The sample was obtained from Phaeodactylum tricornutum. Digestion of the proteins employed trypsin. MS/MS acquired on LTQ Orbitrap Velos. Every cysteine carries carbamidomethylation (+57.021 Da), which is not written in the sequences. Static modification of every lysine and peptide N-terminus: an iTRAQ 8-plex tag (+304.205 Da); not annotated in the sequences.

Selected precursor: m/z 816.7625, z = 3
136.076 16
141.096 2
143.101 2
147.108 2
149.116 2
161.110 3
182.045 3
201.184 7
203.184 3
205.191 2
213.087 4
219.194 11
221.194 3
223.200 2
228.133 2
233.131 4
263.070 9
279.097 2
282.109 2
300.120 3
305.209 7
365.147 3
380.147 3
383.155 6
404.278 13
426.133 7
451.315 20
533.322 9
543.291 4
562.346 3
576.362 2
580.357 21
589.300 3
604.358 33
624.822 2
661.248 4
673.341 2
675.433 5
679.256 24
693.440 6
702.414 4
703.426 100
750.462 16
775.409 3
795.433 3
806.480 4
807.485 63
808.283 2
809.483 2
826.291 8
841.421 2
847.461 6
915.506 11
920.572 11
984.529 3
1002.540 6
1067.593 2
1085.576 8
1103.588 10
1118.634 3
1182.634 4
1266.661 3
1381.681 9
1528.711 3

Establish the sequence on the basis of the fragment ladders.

Precursor m/z 816.7625 at 3+ works out to 2447.266 Da neutral mass.

Start at 19.018 (water plus a proton) and follow the y series from the C-terminus:
y1 451.315: +432.297 = K(+304.21)
y2 580.357: +129.042 = E
y3 693.440: +113.083 = L/I
y4 750.462: +57.022 = G
y5 807.485: +57.023 = G
y6 920.572: +113.087 = L/I
y7 1067.593: +147.021 = M(+15.99)
y8 1182.634: +115.041 = D
How far from the last y ion to MH+? 1265.64 = an unresolved gap

b ions read from the N-terminal end; the starting point is a proton (1.007):
b1 404.278: +403.271 = V with the terminal +304.21
b2 533.322: +129.044 = E
b3 604.358: +71.036 = A
b4 703.426: +99.068 = V
b6 915.506: +212.080 = a gap (could be D + P, in either order)
b7 1002.540: +87.034 = S
b8 1103.588: +101.048 = T
b9 1266.661: +163.073 = Y
b10 1381.681: +115.020 = D
b11 1528.711: +147.030 = M(+15.99)

What the steps support is VEAV[212.080]STYDM(+15.99)LGGLEK; they leave the rest open. I and L are not distinguished.

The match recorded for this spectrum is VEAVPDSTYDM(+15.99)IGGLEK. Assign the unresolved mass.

212.080: PD, 212.080 by calculation
Whole peptide: calculated 2447.272 Da, measured 2447.266.

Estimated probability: 0.99
Matched peaks: 451.315 [y1+], 580.357 [y2+], 693.440 [y3+], 750.462 [y4+], 807.485 [y5+], 920.572 [y6+], 1067.593 [y7+], 1182.634 [y8+], 673.341 [y9++], 404.278 [b1+], 533.322 [b2+], 604.358 [b3+], 703.426 [b4+], 915.506 [b6+], 1002.540 [b7+], 1103.588 [b8+], 1266.661 [b9+], 1381.681 [b10+], 1528.711 [b11+], 562.346 [y2-H2O+], 675.433 [y3-H2O+], 1118.634 [y8-CH4SO+], 984.529 [b7-H2O+], 1085.576 [b8-H2O+], 576.362 [a3+], 795.433 [p-CH4SO+++], 213.087 [internal PD], 228.133 [internal IGG], 263.070 [internal DM(+15.99)], 279.097 [internal YD], 282.109 [internal PDS-H2O], 300.120 [internal PDS], 380.147 [internal TYD], 426.133 [internal YDM(+15.99)], 679.256 [internal PDSTYD], 136.076 [immonium Y], 305.209 [cleaved tag]